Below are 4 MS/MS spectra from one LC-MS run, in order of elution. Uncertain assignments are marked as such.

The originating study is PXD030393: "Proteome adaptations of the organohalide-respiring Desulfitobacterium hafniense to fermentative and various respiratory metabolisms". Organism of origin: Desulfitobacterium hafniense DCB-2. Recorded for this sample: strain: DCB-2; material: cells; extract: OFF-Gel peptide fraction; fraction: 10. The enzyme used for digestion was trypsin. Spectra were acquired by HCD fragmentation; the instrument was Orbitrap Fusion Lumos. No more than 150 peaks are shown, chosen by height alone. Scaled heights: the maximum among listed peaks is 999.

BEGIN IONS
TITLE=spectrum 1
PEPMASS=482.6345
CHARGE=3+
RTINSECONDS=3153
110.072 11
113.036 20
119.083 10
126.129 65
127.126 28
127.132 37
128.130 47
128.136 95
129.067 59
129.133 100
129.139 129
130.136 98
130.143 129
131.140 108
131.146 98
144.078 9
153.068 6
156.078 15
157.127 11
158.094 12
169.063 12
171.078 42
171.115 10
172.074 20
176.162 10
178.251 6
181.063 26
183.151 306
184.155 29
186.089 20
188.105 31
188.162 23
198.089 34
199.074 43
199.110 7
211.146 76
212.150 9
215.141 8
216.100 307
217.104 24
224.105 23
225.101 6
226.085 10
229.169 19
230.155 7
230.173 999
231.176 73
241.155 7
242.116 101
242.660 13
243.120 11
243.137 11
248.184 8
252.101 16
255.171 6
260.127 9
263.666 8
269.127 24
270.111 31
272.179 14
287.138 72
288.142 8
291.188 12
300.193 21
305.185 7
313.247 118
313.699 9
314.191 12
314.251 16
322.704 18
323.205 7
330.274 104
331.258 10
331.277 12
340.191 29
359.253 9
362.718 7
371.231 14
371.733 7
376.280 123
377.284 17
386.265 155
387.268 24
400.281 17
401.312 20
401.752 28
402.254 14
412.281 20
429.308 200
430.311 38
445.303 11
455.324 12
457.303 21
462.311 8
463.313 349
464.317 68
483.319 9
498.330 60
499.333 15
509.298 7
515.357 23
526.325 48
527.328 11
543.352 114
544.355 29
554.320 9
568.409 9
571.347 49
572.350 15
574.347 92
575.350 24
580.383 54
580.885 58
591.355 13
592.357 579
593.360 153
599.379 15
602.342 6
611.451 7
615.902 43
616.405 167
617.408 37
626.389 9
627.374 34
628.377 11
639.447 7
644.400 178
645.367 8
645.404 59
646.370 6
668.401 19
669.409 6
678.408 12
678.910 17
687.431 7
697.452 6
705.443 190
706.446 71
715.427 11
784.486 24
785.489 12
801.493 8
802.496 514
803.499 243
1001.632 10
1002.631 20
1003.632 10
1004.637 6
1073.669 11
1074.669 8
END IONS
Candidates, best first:
1) TNAK[TMT6plex]PIESK[TMT6plex] (confidence 0.99)
Bonds covered: 7 of 8
Protein's organism: Desulfitobacterium hafniense
Peak annotations:
376.280  y1
463.313  y2
592.357  y3
705.443  y4
802.496  y5
401.752  y5 2+
580.383  y6 2+
615.902  y7 2+
216.100  b2
287.138  b3
644.400  b4
322.704  b4 2+
371.231  b5 2+
359.253  y1-NH3
445.303  y2-H2O
574.347  y3-H2O
687.431  y4-H2O
784.486  y5-H2O
198.089  b2-H2O
199.074  b2-NH3
269.127  b3-H2O
270.111  b3-NH3
626.389  b4-H2O
627.374  b4-NH3
313.699  b4-H2O 2+
314.191  b4-NH3 2+
362.718  b5-NH3 2+
188.105  a2
616.405  a4
158.094  NA-CO internal
183.151  PI-CO internal
186.089  NA internal
211.146  PI internal
215.141  IE-CO internal
243.137  IE internal
340.191  PIE internal
401.312  AK[TMT6plex]-CO internal
429.308  AK[TMT6plex] internal
455.324  K[TMT6plex]P internal
543.352  NAK[TMT6plex] internal
568.409  K[TMT6plex]PI internal
639.447  AK[TMT6plex]PI internal
697.452  K[TMT6plex]PIE internal
230.173  whole tag
126.129  tag reporter
127.126  tag reporter
127.132  tag reporter
128.130  tag reporter
128.136  tag reporter
129.133  tag reporter
129.139  tag reporter
130.136  tag reporter
130.143  tag reporter
131.140  tag reporter
131.146  tag reporter
184.155  PI-CO internal isotope
212.150  PI internal isotope
217.104  b2 isotope
231.176  whole tag isotope
288.142  b3 isotope
323.205  b4 2+ isotope
371.733  b5 2+ isotope
377.284  y1 isotope
402.254  y5 2+ isotope
430.311  AK[TMT6plex] internal isotope
464.317  y2 isotope
544.355  NAK[TMT6plex] internal isotope
575.350  y3-H2O isotope
580.885  y6 2+ isotope
593.360  y3 isotope
617.408  a4 isotope
628.377  b4-NH3 isotope
645.404  b4 isotope
706.446  y4 isotope
785.489  y5-H2O isotope
803.499  y5 isotope

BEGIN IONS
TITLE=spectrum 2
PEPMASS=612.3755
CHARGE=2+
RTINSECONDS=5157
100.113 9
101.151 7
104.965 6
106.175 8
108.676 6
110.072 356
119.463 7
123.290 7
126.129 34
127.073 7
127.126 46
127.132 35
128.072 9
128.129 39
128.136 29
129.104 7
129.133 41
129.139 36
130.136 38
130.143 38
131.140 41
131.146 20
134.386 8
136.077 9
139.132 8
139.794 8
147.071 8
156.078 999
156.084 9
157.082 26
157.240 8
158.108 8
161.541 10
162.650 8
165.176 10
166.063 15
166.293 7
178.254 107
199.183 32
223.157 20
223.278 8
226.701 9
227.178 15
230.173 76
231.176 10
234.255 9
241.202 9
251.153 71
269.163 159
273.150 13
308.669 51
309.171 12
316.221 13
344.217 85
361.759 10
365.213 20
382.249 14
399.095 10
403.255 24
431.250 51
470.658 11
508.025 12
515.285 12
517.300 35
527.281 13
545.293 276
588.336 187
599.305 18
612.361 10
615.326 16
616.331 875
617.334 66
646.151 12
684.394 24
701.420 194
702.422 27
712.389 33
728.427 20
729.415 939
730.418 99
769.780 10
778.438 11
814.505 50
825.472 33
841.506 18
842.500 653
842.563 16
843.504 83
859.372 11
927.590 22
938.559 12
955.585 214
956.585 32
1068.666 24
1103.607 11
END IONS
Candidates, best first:
1) [TMT6plex]-NSNAIILLH (confidence 0.99)
Bonds covered: 8 of 8
Protein's organism: Desulfitobacterium hafniense
Peak annotations:
156.078  y1
269.163  y2
382.249  y3
344.217  b1
431.250  b2
545.293  b3
616.331  b4
729.415  b5
842.500  b6
955.585  b7
1068.666  b8
251.153  y2-H2O
527.281  b3-H2O
599.305  b4-NH3
712.389  b5-NH3
825.472  b6-NH3
938.559  b7-NH3
316.221  a1
403.255  a2
517.300  a3
588.336  a4
701.420  a5
814.505  a6
927.590  a7
199.183  II-CO internal
227.178  II internal
110.072  H immonium
230.173  whole tag
126.129  tag reporter
127.126  tag reporter
127.132  tag reporter
128.129  tag reporter
128.136  tag reporter
129.133  tag reporter
129.139  tag reporter
130.136  tag reporter
130.143  tag reporter
131.140  tag reporter
131.146  tag reporter
157.082  y1 isotope
231.176  whole tag isotope
617.334  b4 isotope
702.422  a5 isotope
730.418  b5 isotope
843.504  b6 isotope
956.585  b7 isotope

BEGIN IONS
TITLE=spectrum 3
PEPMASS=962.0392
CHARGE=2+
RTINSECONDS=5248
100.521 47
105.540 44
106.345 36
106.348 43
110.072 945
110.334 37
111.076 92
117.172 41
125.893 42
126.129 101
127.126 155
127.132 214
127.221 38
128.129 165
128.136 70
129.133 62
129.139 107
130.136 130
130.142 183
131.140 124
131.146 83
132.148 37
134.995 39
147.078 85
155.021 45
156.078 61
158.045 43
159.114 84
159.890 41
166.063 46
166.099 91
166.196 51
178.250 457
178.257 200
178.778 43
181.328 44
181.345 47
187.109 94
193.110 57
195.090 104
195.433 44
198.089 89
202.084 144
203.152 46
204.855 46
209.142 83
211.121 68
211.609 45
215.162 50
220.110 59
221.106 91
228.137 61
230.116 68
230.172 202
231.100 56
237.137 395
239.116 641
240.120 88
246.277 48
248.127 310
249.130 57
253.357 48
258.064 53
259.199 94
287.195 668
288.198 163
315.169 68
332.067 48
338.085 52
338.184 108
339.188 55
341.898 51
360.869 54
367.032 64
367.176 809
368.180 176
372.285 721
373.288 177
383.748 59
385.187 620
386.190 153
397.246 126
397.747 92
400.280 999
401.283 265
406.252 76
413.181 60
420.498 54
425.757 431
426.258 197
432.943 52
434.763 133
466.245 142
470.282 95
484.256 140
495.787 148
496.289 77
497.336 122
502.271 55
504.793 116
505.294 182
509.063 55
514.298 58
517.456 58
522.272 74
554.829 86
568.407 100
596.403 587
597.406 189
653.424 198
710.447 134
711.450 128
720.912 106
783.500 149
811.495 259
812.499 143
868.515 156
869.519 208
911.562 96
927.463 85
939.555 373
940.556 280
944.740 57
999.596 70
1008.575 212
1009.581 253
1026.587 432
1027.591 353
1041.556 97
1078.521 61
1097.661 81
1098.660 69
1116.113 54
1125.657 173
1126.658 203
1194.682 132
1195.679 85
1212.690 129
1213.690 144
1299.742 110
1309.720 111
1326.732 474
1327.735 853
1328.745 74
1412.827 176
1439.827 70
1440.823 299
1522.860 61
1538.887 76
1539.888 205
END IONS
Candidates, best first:
1) [TMT6plex]-GLPVGGTGASVSNIVHTQ (confidence 0.99)
Bonds covered: 17 of 17
Protein's organism: Desulfitobacterium hafniense
Peak annotations:
147.078  y1
248.127  y2
385.187  y3
484.256  y4
287.195  b1
400.280  b2
497.336  b3
596.403  b4
653.424  b5
710.447  b6
811.495  b7
868.515  b8
939.555  b9
1026.587  b10
1125.657  b11
1212.690  b12
1326.732  b13
1439.827  b14
1538.887  b15
230.116  y2-H2O
231.100  y2-NH3
367.176  y3-H2O
466.245  y4-H2O
1008.575  b10-H2O
1194.682  b12-H2O
259.199  a1
372.285  a2
568.407  a4
783.500  a7
911.562  a9
1097.661  a11
159.114  SV-CO internal
187.109  SV internal
202.084  SN internal
209.142  VH-CO internal
211.121  HT-CO internal
221.106  HT-H2O internal
228.137  NI internal
237.137  VH internal
239.116  HT internal
315.169  SNI internal
338.184  VHT internal
110.072  H immonium
230.172  whole tag
126.129  tag reporter
127.126  tag reporter
127.132  tag reporter
128.129  tag reporter
128.136  tag reporter
129.133  tag reporter
129.139  tag reporter
130.136  tag reporter
130.142  tag reporter
131.140  tag reporter
131.146  tag reporter
111.076  H immonium isotope
240.120  HT internal isotope
249.130  y2 isotope
288.198  b1 isotope
339.188  VHT internal isotope
368.180  y3-H2O isotope
373.288  a2 isotope
386.190  y3 isotope
401.283  b2 isotope
597.406  b4 isotope
812.499  b7 isotope
940.556  b9 isotope
1009.581  b10-H2O isotope
1027.591  b10 isotope
1098.660  a11 isotope
1126.658  b11 isotope
1195.679  b12-H2O isotope
1213.690  b12 isotope

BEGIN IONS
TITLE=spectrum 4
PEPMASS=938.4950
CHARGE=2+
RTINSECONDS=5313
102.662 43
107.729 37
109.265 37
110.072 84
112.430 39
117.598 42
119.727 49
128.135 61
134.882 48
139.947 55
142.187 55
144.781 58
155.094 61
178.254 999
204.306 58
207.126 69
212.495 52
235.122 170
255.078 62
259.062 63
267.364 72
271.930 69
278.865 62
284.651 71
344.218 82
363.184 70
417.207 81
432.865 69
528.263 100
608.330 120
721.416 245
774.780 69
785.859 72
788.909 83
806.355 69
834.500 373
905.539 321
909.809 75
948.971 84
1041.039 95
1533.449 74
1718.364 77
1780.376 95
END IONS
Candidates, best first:
1) [TMT6plex]-NYTIIAPQM[Oxidation]APHQF (confidence 0.80)
2) [TMT6plex]-NYTIIAP[Oxidation]QMAPHQF (confidence 0.05)
3) something unlisted (confidence 0.15)
Protein's organism: Desulfitobacterium hafniense
Peak annotations (first sequence):
528.263  y4
344.218  b1
608.330  b3
721.416  b4
834.500  b5
905.539  b6
363.184  PHQ internal
110.072  H immonium
128.135  tag reporter